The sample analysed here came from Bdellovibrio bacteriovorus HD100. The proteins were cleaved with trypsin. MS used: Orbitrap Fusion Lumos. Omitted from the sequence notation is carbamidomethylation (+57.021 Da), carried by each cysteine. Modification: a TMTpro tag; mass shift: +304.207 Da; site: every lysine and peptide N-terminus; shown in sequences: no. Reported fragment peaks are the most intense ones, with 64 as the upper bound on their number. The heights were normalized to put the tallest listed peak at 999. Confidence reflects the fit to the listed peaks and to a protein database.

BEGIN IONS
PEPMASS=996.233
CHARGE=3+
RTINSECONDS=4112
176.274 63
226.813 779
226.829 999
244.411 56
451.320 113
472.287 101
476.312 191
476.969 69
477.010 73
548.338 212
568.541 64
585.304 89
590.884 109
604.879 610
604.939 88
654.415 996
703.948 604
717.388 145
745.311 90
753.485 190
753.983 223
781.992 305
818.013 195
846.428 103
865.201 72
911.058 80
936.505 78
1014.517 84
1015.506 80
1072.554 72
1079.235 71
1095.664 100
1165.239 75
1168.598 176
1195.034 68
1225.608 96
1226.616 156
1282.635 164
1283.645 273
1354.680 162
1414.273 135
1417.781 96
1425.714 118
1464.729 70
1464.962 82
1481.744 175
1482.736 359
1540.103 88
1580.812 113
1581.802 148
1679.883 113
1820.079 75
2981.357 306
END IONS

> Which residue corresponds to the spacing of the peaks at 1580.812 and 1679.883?
Observed 99.071, residue mass 99.068, matched to valine (V).

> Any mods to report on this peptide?
Nope.

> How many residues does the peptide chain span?
26 residues.

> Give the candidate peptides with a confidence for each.
KVDSGLVVVGAAGGPGPAEASSPLSR
P(correct): 0.99
Other contenders: none

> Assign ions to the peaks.
y(4) (472.287), b(3)(2+) (476.312), b(5)(2+) (548.338), b(6)(2+) (604.879), b(7)(2+) (654.415), b(8)(2+) (703.948), y(7) (717.388), b(9)(2+) (753.485), b(9)(2+)+i (753.983), b(10)(2+) (781.992), y(8) (846.428), y(10) (1014.517), b(5) (1095.664), y(12) (1168.598), y(13) (1225.608), y(14) (1282.635), y(17)-17 (1464.729), y(17) (1481.744), y(18) (1580.812), y(18)+i (1581.802), y(19) (1679.883)